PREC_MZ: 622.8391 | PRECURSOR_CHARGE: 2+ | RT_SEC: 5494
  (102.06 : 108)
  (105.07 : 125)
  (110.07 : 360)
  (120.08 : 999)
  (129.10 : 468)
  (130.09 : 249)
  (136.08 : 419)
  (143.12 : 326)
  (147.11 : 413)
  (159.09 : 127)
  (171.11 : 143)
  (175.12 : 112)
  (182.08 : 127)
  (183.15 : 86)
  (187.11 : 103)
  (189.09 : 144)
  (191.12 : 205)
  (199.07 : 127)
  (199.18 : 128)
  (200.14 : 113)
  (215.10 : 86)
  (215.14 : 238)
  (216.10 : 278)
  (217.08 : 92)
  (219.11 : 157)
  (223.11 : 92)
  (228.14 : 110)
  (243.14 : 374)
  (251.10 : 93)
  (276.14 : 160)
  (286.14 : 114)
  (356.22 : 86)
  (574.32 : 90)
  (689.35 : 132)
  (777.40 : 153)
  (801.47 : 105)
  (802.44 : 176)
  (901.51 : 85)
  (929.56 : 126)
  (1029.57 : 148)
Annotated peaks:
ion	m/z
y(1)	147.11
y(6)	801.47
b(2)	217.08
y(1)-H2O	129.10
y(1)-NH3	130.09
b(2)-H2O	199.07
a(2)	189.09
int. LLE	356.22
imm(E)	102.06
imm(H)	110.07
imm(F)	120.08
Best match: DTNLLEHFKK (speculative)
Precursor neutral mass: 1243.664 Da

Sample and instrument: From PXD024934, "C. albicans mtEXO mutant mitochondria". Sample species: Candida albicans. The sample was digested using trypsin. Mass spectrometer LTQ Orbitrap Elite, fragmentation HCD.